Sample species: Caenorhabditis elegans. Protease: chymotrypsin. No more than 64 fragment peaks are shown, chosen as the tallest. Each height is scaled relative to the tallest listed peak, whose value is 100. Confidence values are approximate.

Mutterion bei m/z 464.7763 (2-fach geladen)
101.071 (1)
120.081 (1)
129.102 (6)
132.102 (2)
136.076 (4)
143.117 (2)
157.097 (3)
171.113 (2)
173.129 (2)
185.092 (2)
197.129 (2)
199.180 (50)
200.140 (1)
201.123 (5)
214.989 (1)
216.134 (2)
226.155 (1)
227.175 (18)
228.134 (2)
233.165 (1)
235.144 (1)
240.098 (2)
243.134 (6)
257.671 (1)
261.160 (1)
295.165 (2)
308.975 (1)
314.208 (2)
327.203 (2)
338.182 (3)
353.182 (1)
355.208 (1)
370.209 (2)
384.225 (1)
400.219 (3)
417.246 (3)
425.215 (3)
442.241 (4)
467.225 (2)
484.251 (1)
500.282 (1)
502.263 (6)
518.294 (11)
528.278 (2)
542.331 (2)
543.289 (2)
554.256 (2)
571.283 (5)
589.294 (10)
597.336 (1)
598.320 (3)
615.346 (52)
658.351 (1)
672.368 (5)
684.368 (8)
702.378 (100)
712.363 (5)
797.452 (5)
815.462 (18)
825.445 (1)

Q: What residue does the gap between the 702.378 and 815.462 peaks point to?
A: It works out to 113.084, which fits leucine or isoleucine (L/I) (residue mass 113.084).

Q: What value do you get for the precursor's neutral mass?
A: 927.538 Da. Working: subtract the proton mass 1.00728 from the m/z, then multiply by 2.

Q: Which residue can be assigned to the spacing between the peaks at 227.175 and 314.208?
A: A residue mass of 87.032, that of serine (S), matches the observed gap of 87.033.

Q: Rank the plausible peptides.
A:
1) ILSPTREL	85%
2) IISPTREL	15%

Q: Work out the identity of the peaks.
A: {"132.102": "y(1) +L", "417.246": "y(3) +RE", "518.294": "y(4) +T", "615.346": "y(5) +P", "702.378": "y(6) +S", "815.462": "y(7) +L", "227.175": "b(2) +IL", "314.208": "b(3) +S", "797.452": "b(7)", "243.134": "y(2)-H2O", "400.219": "y(3)-NH3", "500.282": "y(4)-H2O", "597.336": "y(5)-H2O", "598.320": "y(5)-NH3", "684.368": "y(6)-H2O", "199.180": "a(2)", "157.097": "internal SP-CO", "173.129": "internal LS-CO", "185.092": "internal SP", "201.123": "internal LS", "355.208": "internal PTR", "442.241": "internal SPTR", "484.251": "internal PTRE"}

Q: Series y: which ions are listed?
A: y1, y3, y4, y5, y6 and y7.